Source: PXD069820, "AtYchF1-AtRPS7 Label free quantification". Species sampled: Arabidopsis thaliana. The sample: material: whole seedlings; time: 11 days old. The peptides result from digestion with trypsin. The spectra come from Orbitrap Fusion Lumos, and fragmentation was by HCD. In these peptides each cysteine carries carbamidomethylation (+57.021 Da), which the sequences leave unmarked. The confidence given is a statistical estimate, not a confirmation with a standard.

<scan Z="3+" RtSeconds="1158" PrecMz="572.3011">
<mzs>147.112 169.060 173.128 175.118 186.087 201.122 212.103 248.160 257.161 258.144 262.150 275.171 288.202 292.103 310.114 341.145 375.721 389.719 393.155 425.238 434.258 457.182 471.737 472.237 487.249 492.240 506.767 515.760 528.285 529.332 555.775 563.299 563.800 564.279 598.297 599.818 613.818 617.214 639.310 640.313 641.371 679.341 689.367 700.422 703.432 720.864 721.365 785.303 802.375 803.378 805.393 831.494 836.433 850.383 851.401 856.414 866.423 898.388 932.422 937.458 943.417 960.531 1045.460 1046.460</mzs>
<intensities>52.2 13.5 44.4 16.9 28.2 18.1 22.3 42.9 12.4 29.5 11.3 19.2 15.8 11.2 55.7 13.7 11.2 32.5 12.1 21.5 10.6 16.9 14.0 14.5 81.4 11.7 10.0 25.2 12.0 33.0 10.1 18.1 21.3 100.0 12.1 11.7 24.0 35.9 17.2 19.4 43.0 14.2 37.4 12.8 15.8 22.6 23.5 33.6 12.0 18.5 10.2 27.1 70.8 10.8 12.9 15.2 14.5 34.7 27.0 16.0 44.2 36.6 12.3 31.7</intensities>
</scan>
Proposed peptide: GRVNTLHAYDVVDQK, very high, 99%
Elemental formula: C74H119N23O24; Monoisotopic mass: 1713.8798 Da; Bonds covered: 9 of 14; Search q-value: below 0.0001
Fragment annotation: y1 = 147.11 | y2-H2O = 257.16 | y2-NH3 = 258.14 | y2 = 275.17 | b7^2+ = 389.72 | b8^2+ = 425.24 | y4-NH3 = 472.24 | b9^2+ = 506.77 | b5 = 528.29 | b10-NH3^2+ = 555.78 | b10^2+ = 564.28 | b11^2+ = 613.82 | b6 = 641.37 | b13^2+ = 720.86 | b13^2+ M+1 = 721.37 | y7 = 866.42 | y8 = 937.46